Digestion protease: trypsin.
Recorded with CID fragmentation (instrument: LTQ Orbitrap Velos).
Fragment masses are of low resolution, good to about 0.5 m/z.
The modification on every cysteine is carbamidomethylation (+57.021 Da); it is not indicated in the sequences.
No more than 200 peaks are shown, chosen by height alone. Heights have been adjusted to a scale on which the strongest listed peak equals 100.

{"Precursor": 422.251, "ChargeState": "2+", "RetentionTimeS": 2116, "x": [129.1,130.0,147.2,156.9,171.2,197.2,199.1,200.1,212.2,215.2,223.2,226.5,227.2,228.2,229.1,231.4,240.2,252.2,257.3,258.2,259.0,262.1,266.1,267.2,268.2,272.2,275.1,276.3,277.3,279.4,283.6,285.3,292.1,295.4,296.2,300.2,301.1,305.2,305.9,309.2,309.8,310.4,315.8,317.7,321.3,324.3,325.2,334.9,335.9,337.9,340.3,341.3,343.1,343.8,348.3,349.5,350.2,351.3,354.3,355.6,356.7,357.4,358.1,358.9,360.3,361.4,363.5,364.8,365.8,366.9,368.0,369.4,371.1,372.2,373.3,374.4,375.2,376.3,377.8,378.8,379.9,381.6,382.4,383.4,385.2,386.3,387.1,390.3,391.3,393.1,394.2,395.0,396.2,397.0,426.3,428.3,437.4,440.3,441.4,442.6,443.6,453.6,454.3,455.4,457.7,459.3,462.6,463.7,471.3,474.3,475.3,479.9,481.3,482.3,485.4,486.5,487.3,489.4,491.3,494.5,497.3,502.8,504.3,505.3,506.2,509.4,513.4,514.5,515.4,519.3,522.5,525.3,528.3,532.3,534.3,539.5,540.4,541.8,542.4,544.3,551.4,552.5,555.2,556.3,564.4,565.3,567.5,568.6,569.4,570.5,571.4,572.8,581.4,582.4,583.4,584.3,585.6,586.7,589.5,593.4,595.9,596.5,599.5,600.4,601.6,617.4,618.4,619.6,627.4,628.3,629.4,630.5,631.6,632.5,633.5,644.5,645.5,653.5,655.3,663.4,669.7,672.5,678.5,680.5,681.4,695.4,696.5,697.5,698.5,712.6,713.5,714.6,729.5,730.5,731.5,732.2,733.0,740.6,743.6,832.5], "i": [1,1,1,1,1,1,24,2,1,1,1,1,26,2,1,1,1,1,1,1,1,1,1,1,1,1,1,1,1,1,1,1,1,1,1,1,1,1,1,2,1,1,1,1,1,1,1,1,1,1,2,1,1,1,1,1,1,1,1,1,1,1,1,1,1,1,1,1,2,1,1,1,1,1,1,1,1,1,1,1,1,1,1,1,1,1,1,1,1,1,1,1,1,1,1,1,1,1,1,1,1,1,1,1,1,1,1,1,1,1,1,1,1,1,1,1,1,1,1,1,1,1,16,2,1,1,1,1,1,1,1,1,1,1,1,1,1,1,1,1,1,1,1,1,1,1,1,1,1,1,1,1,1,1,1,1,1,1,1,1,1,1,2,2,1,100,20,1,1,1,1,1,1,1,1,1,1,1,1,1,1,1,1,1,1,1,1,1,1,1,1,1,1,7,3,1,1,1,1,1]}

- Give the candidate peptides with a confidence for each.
  LLINNEK
Confidence: very strong, 99%

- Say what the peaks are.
  199.1 [a2]; 227.2 [b2]; 340.3 [b3]; 504.3 [y4]; 505.3 [y4+i]; 617.4 [y5]; 618.4 [y5+i]; 730.5 [y6]; 731.5 [y6+i]

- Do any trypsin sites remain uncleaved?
  No missed sites.

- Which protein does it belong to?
  HIT domain-containing protein (mhp365, Q600T9, Mesomycoplasma hyopneumoniae), residues 84 to 90.

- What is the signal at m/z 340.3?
  m/z: 340.3 | Ion: b3 | Description: the first 3 residues (LLI), charge 1+